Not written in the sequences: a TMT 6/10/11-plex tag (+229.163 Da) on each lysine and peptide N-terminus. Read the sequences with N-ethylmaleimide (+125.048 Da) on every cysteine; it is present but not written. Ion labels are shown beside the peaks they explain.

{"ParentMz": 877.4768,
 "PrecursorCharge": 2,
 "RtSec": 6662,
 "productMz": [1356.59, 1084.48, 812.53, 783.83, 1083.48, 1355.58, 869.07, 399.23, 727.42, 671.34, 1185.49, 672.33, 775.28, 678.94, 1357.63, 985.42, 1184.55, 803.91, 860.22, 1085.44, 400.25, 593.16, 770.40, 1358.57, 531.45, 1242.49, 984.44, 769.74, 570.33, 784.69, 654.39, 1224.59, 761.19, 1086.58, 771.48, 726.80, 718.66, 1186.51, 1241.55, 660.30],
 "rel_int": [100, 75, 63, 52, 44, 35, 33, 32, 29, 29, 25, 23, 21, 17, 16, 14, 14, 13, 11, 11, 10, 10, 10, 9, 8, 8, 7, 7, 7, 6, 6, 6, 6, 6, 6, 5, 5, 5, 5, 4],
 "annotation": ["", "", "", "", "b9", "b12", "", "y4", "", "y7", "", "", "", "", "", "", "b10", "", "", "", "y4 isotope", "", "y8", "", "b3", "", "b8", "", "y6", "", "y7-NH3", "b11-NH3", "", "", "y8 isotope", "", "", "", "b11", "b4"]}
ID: AMVEN(-nh3)GGLVTGNPLGI
Confidence in the match: doubtful, 35%
Close rivals: -

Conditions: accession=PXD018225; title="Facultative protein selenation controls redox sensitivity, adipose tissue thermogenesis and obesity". The biological source of the sample is Mus musculus. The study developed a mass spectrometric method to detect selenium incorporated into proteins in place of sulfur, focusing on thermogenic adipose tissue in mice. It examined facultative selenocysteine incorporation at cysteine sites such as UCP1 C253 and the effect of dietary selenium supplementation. The sample was digested using trypsin. Spectra from LTQ Orbitrap Velos, fragmentation method CID. MS2 resolution: low (0.5 m/z tolerance).